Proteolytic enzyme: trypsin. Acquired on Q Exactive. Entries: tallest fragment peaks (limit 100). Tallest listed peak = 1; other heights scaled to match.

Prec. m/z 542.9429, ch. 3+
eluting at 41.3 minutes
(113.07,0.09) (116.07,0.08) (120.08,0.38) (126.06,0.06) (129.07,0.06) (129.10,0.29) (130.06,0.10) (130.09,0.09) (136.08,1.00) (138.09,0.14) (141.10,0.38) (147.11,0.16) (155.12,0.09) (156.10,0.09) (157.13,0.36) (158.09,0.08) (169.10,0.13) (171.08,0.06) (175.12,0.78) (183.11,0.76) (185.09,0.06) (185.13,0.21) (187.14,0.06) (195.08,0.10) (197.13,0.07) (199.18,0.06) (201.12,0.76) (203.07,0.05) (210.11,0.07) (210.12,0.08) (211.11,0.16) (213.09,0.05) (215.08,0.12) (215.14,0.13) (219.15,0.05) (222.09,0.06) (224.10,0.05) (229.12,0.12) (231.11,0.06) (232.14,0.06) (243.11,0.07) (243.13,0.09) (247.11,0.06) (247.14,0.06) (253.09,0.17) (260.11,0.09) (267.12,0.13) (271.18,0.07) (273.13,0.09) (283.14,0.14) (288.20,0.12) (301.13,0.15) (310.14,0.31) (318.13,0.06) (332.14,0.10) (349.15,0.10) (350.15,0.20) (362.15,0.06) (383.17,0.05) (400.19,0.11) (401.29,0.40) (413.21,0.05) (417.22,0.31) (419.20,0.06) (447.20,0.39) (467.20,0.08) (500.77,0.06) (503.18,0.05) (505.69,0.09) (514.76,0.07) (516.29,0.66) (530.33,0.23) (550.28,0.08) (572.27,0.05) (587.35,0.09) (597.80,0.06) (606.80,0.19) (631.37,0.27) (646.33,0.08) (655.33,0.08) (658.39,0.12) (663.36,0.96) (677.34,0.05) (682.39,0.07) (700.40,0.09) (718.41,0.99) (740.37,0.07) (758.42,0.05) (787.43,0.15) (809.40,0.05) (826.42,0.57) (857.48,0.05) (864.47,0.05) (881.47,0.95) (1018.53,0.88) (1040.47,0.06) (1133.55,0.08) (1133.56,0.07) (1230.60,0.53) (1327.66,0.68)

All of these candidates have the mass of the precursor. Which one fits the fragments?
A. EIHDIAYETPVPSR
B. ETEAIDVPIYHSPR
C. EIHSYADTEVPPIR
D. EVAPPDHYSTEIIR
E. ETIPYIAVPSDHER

Choose D, EVAPPDHYSTEIIR. b and y ions matched in the spectrum: 2 for A, 1 for B, 3 for C, 12 for D and 1 for E.

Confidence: 99%
Matched peaks: 136.08 imm(Y) | 141.10 internal AP-CO | 158.09 y1-NH3 | 169.10 internal AP | 175.12 y1 | 185.09 internal PD-CO | 201.12 a2 | 211.11 b2-H2O | 213.09 internal PD | 215.14 internal EI-CO | 229.12 b2 | 243.13 internal EI | 253.09 internal DH | 271.18 y2-NH3 | 273.13 internal HY-CO | 288.20 y2 | 301.13 internal HY | 310.14 internal PPD | 318.13 internal STE | 350.15 internal PDH | 401.29 y3 | 447.20 internal PPDH | 500.77 y8-H2O^2 | 530.33 y4 | 606.80 y10-H2O^2 | 631.37 y5 | 655.33 y11-H2O^2 | 700.40 y6-H2O | 718.41 y6 | 881.47 y7 | 1018.53 y8 | 1133.56 y9 | 1230.60 y10 | 1327.66 y11
Probable second peptide in the scan: AGMYFVNQR, 2+, precursor 543.26. Ions: 129.07 b2 | 260.11 b3 | 417.22 y3 | 516.29 y4 | 663.36 y5 | 826.42 y6